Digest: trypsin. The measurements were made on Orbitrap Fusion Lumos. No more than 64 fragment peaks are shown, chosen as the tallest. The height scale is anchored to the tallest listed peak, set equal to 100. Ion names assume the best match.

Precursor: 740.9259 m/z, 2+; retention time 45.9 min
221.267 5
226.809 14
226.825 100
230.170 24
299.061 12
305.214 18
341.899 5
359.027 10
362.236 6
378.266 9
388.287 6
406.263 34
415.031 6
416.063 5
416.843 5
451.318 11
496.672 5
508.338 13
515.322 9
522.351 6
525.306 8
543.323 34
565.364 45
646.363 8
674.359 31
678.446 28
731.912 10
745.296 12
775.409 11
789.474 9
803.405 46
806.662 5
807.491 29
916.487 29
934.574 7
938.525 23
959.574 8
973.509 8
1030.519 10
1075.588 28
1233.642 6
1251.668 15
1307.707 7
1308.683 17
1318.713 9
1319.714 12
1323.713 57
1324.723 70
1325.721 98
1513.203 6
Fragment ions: y1 +K(tmtpro) at 451.318, y2 +G at 508.338, y3 +G at 565.364, y4 +L at 678.446, y5 +E at 807.491, y6 +M at 938.525, y7 +H at 1075.588, b1 +(tmtpro)-T at 406.263, b2 +H at 543.323, b3 +M at 674.359, b4 +E at 803.405, b5 +L at 916.487, b6 +G at 973.509, b7 +G at 1030.519, y5-18 at 789.474, b2-18 at 525.306, a1 at 378.266, a2 at 515.322, a3 at 646.363, a4 at 775.409, precursor-18^2+ at 731.912, whole tag at 305.214
Best hit: (tmtpro)-THMELGGK(tmtpro)
Match probability: 99%
Runners-up: none
Formula: C52[13C]14H111N13[15N]4O18S; Precursor error: +0.5 ppm; Intensity explained: 46%; Backbone bonds with an ion: 7 of 7; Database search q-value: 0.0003; Observed mass: 1479.837 Da; Stretches of unproven order: none